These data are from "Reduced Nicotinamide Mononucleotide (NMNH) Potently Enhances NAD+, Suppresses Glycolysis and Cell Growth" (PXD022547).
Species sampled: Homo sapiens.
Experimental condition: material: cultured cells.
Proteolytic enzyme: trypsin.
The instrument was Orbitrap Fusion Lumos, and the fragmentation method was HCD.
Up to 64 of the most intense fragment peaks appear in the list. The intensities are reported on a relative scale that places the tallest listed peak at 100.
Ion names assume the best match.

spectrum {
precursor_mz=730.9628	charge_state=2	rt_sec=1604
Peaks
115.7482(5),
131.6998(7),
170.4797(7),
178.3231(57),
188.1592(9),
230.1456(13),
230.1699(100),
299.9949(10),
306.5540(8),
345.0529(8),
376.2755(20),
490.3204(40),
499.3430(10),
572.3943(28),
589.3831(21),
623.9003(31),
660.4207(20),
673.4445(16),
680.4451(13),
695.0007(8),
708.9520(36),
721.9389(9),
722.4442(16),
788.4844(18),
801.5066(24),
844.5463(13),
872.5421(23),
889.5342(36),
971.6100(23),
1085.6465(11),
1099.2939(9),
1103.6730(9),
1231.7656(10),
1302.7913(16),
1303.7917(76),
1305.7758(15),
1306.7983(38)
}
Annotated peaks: [(230.1699, "tag ion"), (376.2755, "y1"), (490.3204, "y2"), (572.3943, "b3"), (589.3831, "y3"), (623.9003, "y7 2+"), (660.4207, "y4"), (673.4445, "b4"), (680.4451, "y8 2+"), (722.4442, "prec-NH3 2+"), (788.4844, "y5"), (801.5066, "b5"), (844.5463, "a6"), (872.5421, "b6"), (889.5342, "y6"), (971.6100, "b7"), (1085.6465, "b8")]
Peptide matches:
- TLK[TMT6plex]TQAVNK[TMT6plex] 0.99
Molecular formula: C59[13C]8H119N15[15N]2O18
Calculated mass: 1459.9128 Da
Bonds covered: 8 of 8
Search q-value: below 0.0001
Observed mass: 1459.911 Da